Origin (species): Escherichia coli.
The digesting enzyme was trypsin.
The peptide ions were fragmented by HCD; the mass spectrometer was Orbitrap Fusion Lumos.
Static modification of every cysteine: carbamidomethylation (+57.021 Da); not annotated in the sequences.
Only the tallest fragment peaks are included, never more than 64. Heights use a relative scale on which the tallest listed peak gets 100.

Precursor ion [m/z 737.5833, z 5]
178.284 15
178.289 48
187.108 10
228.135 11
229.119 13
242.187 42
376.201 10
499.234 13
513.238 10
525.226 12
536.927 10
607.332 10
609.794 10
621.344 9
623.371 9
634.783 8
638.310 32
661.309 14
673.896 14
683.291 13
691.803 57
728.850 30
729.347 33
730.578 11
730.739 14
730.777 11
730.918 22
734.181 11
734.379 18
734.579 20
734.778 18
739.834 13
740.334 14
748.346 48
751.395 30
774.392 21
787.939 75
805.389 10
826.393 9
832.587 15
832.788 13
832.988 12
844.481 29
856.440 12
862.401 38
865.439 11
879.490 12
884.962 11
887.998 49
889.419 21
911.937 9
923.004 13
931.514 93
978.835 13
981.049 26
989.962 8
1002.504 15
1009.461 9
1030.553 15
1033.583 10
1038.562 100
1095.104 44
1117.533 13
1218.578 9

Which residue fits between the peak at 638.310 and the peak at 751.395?
A difference of 113.085 is observed; it matches leucine or isoleucine (L/I), residue mass 113.084.

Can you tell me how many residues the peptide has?
Residues: 33.

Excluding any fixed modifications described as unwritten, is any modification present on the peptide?
No, none.

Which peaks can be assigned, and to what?
y19^2 1038.562
y17^2 931.514
y14^2 787.939
b12^2 691.803
y16^2 887.998
b13^2 748.346
y20^2 1095.104
y2-H2O 242.187
b15^2 862.401
b6 638.310
b7 751.395
y15^2 844.481
y18^2 981.049
y13^2 730.918
parent-NH3^5 M+2 734.579
parent-NH3^5 M+1 734.379
parent-NH3^5 M+3 734.778
y12^2 673.896
b13-NH3^2 M+1 740.334
internal ID 229.119
b13-NH3^2 739.834
b12-NH3^2 683.291
y17-NH3^2 923.004
y16-NH3^2 879.490
b5 525.226
parent-NH3^5 734.181
b8 865.439
internal LN 228.135
internal VS 187.108
b7^2 376.201
b9^2 513.238
y9 1033.583
y11^2 623.371
y17^3 621.344
b16^2 911.937
b11^2 634.783
b18-H2O^2 989.962

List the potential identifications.
ANHMALLNCENNIIDVSSLNNTLVAHISHDIIK, 0.99